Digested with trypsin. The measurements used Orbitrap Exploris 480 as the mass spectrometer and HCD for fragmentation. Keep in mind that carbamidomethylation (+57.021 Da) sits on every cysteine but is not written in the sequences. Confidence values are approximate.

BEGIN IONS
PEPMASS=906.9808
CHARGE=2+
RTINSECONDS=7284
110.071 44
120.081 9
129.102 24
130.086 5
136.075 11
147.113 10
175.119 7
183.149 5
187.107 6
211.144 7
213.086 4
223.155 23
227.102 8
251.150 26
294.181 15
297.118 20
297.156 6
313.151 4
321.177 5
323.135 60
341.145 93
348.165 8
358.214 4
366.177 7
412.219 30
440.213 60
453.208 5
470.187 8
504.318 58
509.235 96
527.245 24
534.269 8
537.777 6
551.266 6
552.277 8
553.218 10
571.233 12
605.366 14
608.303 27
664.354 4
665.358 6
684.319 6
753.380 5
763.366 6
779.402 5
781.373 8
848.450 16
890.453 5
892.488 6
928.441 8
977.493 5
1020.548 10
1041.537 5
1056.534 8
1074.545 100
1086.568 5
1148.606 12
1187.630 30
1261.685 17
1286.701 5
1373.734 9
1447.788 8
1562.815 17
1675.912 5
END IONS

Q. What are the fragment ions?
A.
175.119,y1 +R
779.402,y6
892.488,y7 +L
1020.548,y8 +Q
1148.606,y9 +Q
1261.685,y10 +L
1447.788,y12 +SV
1562.815,y13 +D
1675.912,y14 +L
251.150,b2 +HL
366.177,b3 +D
453.208,b4 +S
552.277,b5 +V
665.358,b6 +L
348.165,b3-H2O
534.269,b5-H2O
223.155,a2
110.071,Imm-H
120.081,Imm-F

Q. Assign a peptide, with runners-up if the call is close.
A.
1. HLDSVLQQLQTEVFR	99%

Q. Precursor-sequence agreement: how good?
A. The deviation from the calculated m/z of 906.9838 is -3.3 ppm.